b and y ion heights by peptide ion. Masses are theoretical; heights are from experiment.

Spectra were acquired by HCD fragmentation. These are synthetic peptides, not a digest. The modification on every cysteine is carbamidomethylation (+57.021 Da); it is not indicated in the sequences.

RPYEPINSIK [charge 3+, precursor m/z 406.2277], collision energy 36
[147.113, 31.6] <y1>
[254.161, 65.2] <b2>
[260.197, 14.8] <y2>
[336.208, 8.3] <y6(2+)>
[347.229, 18.6] <y3>
[417.224, 100.0] <b3>
[461.272, 43.2] <y4>
[546.267, 84.2] <b4>
[574.356, 19.3] <y5>
[643.320, 12.7] <b5>
[671.409, 24.2] <y6>

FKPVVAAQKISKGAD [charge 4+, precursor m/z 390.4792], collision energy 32
[134.045, 45.6] <y1>
[205.082, 9.2] <y2>
[262.103, 5.2] <y3>
[276.171, 22.3] <b2>
[357.221, 7.6] <b7(2+)>
[359.708, 18.0] <y7(2+)>
[390.198, 100.0] <y4>
[423.738, 13.8] <y8(2+)>
[452.278, 11.6] <b13(3+)>
[459.256, 43.6] <y9(2+)>
[472.292, 38.5] <b4>
[477.230, 73.4] <y5>
[494.775, 91.5] <y10(2+)>
[544.309, 11.3] <y11(2+)>
[590.314, 73.9] <y6>
[713.432, 6.8] <b14(2+)>
[713.434, 6.8] <b7>
[718.409, 72.9] <y7>
[846.468, 9.1] <y8>

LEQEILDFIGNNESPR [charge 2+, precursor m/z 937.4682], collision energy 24
[243.134, 11.4] <b2>
[272.172, 22.6] <y2>
[359.204, 15.1] <y3>
[371.193, 26.3] <b3>
[500.235, 39.6] <b4>
[602.289, 13.0] <y5>
[613.319, 31.2] <b5>
[716.332, 14.0] <y6>
[726.403, 19.8] <b6>
[773.354, 100.0] <y7>
[816.405, 8.4] <y14(2+)>
[841.430, 14.5] <b7>
[886.438, 49.6] <y8>
[988.499, 14.4] <b8>
[1033.506, 37.5] <y9>
[1101.583, 13.3] <b9>
[1148.533, 73.8] <y10>
[1261.617, 75.9] <y11>
[1374.701, 17.4] <y12>
[1503.744, 12.4] <y13>

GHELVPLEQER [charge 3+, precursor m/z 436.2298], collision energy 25
[175.119, 8.3] <y1>
[195.088, 8.0] <b2>
[216.614, 0.8] <y3(2+)>
[219.111, 0.7] <b4(2+)>
[268.645, 1.4] <b5(2+)>
[281.135, 1.0] <y4(2+)>
[304.162, 6.5] <y2>
[317.171, 33.2] <b6(2+)>
[324.130, 22.3] <b3>
[373.713, 1.4] <b7(2+)>
[386.203, 76.9] <y6(2+)>
[432.220, 34.8] <y3>
[435.738, 0.5] <y7(2+)>
[437.214, 55.2] <b4>
[536.283, 36.1] <b5>
[561.263, 100.0] <y4>
[633.336, 5.8] <b6>
[674.347, 33.3] <y5>
[746.420, 5.6] <b7>
[771.400, 30.8] <y6>
[875.462, 1.1] <b8>

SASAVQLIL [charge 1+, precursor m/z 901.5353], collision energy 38
[132.102, 1.9] <y1>
[159.076, 71.8] <b2>
[245.186, 9.1] <y2>
[246.108, 58.1] <b3>
[317.146, 100.0] <b4>
[416.214, 63.9] <b5>
[544.273, 17.1] <b6>
[657.357, 15.6] <b7>

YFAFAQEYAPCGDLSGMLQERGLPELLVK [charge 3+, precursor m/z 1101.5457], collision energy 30
[147.113, 19.0] <y1>
[246.181, 22.4] <y2>
[311.139, 62.2] <b2>
[359.265, 6.6] <y3>
[382.176, 57.7] <b3>
[472.349, 14.5] <y4>
[600.282, 10.7] <b5>
[698.445, 25.7] <y6>
[728.340, 8.8] <b6>
[857.383, 15.3] <b7>
[892.011, 21.5] <y16(2+)>
[978.035, 10.1] <y18(2+)>
[1058.050, 8.8] <y19(2+)>
[1106.577, 100.0] <y20(2+)>
[1142.095, 33.0] <y21(2+)>
[1223.627, 14.9] <y22(2+)>
[1387.696, 12.0] <y25(2+)>
[1669.931, 6.8] <y15>

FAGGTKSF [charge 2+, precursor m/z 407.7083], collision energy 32
[166.086, 29.6] <y1>
[219.113, 76.5] <b2>
[241.634, 0.4] <y4(2+)>
[253.118, 15.3] <y2>
[276.134, 6.8] <b3>
[298.656, 0.5] <y6(2+)>
[325.169, 0.7] <b7(2+)>
[334.174, 1.9] <y7(2+)>
[381.213, 62.0] <y3>
[434.203, 0.7] <b5>
[482.261, 13.3] <y4>
[539.282, 14.5] <y5>
[562.298, 0.6] <b6>
[596.304, 100.0] <y6>
[649.330, 10.7] <b7>
[667.341, 73.8] <y7>

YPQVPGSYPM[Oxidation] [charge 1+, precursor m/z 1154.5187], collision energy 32
[166.053, 4.1] <y1>
[261.123, 6.5] <b2>
[263.106, 100.0] <y2>
[389.182, 26.9] <b3>
[426.169, 12.1] <y3>
[488.250, 35.0] <b4>
[513.201, 1.0] <y4>
[570.223, 1.1] <y5>
[642.325, 2.5] <b6>
[667.276, 82.7] <y6>
[729.357, 9.1] <b7>
[766.344, 7.1] <y7>
[892.420, 14.3] <b8>
[989.473, 0.8] <b9>
[991.455, 1.5] <y9>

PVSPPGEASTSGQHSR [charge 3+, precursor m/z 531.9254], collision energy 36
[175.119, 9.3] <y1>
[197.128, 36.0] <b2>
[200.109, 2.5] <y3(2+)>
[262.151, 11.2] <y2>
[264.138, 4.2] <y4(2+)>
[284.160, 23.2] <b3>
[292.649, 2.1] <y5(2+)>
[336.165, 7.3] <y6(2+)>
[386.688, 2.1] <y7(2+)>
[399.210, 14.7] <y3>
[430.204, 7.7] <y8(2+)>
[465.723, 1.7] <y9(2+)>
[527.268, 6.4] <y4>
[530.244, 1.6] <y10(2+)>
[535.287, 8.6] <b6>
[558.755, 6.2] <y11(2+)>
[584.290, 28.1] <y5>
[607.281, 56.0] <y12(2+)>
[655.808, 100.0] <y13(2+)>
[664.330, 22.0] <b7>
[671.322, 40.2] <y6>
[699.324, 4.8] <y14(2+)>
[735.367, 8.4] <b8>
[772.370, 32.1] <y7>
[859.402, 36.9] <y8>
[930.439, 27.5] <y9>
[1059.481, 6.0] <y10>
[1116.503, 22.2] <y11>
[1195.559, 4.6] <b13>
[1213.556, 52.7] <y12>

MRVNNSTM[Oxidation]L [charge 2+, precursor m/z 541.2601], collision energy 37
[132.102, 23.4] <y1>
[279.137, 60.1] <y2>
[288.149, 33.1] <b2>
[308.155, 21.4] <b5(2+)>
[351.671, 9.8] <b6(2+)>
[380.185, 6.7] <y3>
[387.217, 10.7] <b3>
[501.260, 51.0] <b4>
[581.260, 3.6] <y5>
[615.303, 100.0] <b5>
[702.335, 50.5] <b6>
[803.383, 68.1] <b7>
[950.418, 19.2] <b8>

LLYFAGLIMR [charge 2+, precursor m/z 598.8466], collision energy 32
[175.119, 35.4] <y1>
[227.175, 33.6] <b2>
[589.349, 40.7] <y5>
[660.386, 35.3] <y6>
[807.455, 65.2] <y7>
[970.518, 100.0] <y8>
[1083.602, 12.3] <y9>

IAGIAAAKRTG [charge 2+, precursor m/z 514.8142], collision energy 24
[185.128, 23.7] <b2>
[242.150, 34.6] <b3>
[333.188, 8.3] <y3>
[337.701, 11.4] <y7(2+)>
[355.234, 19.8] <b4>
[394.243, 9.4] <y8(2+)>
[422.754, 95.9] <y9(2+)>
[426.271, 9.1] <b5>
[426.774, 12.7] <b9(2+)>
[458.272, 68.7] <y10(2+)>
[461.283, 10.7] <y4>
[497.308, 9.8] <b6>
[532.320, 21.2] <y5>
[603.357, 50.5] <y6>
[674.394, 100.0] <y7>
[787.478, 4.2] <y8>
[844.500, 40.2] <y9>
[915.537, 7.6] <y10>

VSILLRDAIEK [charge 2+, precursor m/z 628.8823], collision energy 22
[147.113, 70.8] <y1>
[276.155, 51.0] <y2>
[389.239, 9.6] <y3>
[413.276, 8.3] <b4>
[460.277, 56.5] <y4>
[535.832, 37.9] <y9(2+)>
[579.348, 25.8] <y10(2+)>
[731.405, 11.1] <y6>
[797.488, 53.7] <b7>
[844.489, 17.5] <y7>
[868.525, 30.1] <b8>
[957.573, 11.2] <y8>
[981.609, 88.7] <b9>
[1110.652, 100.0] <b10>

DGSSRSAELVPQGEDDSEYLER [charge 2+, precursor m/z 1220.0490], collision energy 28
[175.119, 9.0] <y1>
[503.221, 1.8] <b5>
[580.309, 6.4] <y4>
[790.333, 4.0] <b8>
[796.384, 27.5] <y6>
[903.417, 2.3] <b9>
[911.411, 15.6] <y7>
[1002.485, 12.3] <b10>
[1134.025, 3.4] <y20(2+)>
[1162.536, 100.0] <y21(2+)>
[1413.661, 2.1] <b14>
[1437.613, 6.5] <y12>
[1528.687, 2.0] <b15>